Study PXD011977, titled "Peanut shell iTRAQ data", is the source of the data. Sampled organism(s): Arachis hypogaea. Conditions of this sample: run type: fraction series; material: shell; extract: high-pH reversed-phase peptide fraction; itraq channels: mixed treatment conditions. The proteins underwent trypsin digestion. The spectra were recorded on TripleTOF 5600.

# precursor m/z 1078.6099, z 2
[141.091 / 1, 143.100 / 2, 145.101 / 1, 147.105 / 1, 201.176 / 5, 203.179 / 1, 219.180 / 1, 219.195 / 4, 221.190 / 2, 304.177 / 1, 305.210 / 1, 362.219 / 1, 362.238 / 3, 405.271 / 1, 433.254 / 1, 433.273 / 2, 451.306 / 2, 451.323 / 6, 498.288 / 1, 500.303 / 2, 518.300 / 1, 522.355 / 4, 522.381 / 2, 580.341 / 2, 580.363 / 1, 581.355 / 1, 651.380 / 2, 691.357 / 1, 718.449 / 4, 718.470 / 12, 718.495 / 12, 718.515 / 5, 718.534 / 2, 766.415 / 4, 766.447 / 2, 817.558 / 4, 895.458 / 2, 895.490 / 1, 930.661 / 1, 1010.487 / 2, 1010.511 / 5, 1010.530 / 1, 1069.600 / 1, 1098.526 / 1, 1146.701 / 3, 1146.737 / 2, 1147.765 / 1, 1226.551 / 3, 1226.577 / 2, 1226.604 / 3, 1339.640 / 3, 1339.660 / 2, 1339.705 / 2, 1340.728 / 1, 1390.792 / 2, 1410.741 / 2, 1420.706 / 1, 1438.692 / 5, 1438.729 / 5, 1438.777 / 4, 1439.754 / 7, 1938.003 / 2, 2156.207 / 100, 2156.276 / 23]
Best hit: [+304.2054]-GAFADEDSELVPVAK[+304.2054]
P(correct): 0.99
Modifications: an iTRAQ 8-plex tag on the N-terminus and an iTRAQ 8-plex tag on K15 | Formula: C82[13C]14H154N22[15N]2O31 | Theoretical neutral mass: 2155.1622 Da | Explained intensity: 21% | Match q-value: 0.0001
Peak identities: 451.323 (y1+), 522.355 (y2+), 718.470 (y4+), 817.558 (y5+), 1146.701 (y8+), 1390.792 (y10+), 362.238 (b1+), 433.273 (b2+), 580.341 (b3+), 651.380 (b4+), 766.415 (b5+), 895.458 (b6+), 1010.487 (b7+), 1226.551 (b9+), 1339.640 (b10+), 1438.692 (b11+), 1420.706 (b11-H2O+), 405.271 (a2+), 1069.600 (precursor-H2O++)